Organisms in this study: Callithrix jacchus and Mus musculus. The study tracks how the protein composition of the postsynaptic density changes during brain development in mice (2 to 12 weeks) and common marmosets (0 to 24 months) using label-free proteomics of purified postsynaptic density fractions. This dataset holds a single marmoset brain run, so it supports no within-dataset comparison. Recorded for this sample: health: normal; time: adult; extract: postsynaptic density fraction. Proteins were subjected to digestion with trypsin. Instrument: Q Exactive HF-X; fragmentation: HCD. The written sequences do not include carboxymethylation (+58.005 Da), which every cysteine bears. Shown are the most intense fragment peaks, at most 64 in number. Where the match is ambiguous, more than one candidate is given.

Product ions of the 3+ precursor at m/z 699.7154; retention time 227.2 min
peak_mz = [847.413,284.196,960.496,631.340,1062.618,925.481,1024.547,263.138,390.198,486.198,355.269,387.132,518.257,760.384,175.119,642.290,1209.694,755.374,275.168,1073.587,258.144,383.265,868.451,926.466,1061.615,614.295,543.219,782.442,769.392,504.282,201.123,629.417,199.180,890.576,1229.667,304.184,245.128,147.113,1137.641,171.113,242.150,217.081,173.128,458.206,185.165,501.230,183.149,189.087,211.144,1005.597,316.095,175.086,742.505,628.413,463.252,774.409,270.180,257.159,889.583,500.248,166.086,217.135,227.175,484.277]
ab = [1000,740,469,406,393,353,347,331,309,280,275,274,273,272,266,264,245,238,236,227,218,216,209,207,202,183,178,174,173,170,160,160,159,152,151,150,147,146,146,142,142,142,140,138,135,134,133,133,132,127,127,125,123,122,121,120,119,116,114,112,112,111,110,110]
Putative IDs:
#1 LGLVPCGAVGVLLSEIQDQK: confident, 99%
Calculated monoisotopic mass: 2096.1187 Da | Precursor error: +2.7 ppm | Intensity explained: 63% | Bond coverage: 15 of 19 | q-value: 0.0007 | Protein's organism: Callithrix jacchus | Stretches of unproven order: L1-G2, P5-A8
Peak identities: 847.413: y7, 284.196: b3, 960.496: y8, 631.340: y5, 925.481: b10, 1024.547: b11, 390.198: y3, 486.198: internal PCGAV, 355.269: a4, 387.132: internal PCGA, 518.257: y4, 760.384: y6, 275.168: y2, 1073.587: y9, 258.144: y2-17, 383.265: b4, 868.451: b9, 543.219: internal PCGAVG, 769.392: b8, 201.123: internal LS, 199.180: internal LL-28, 1229.667: y11, 147.113: y1, 1137.641: b12, 171.113: b2, 242.150: internal IQ, 217.081: internal SE, 173.128: internal LS-28, 501.230: y4-17, 189.087: internal SE-28, 316.095: internal PCG, 270.180: internal GLV, 257.159: y2-18, 500.248: y4-18, 227.175: internal LL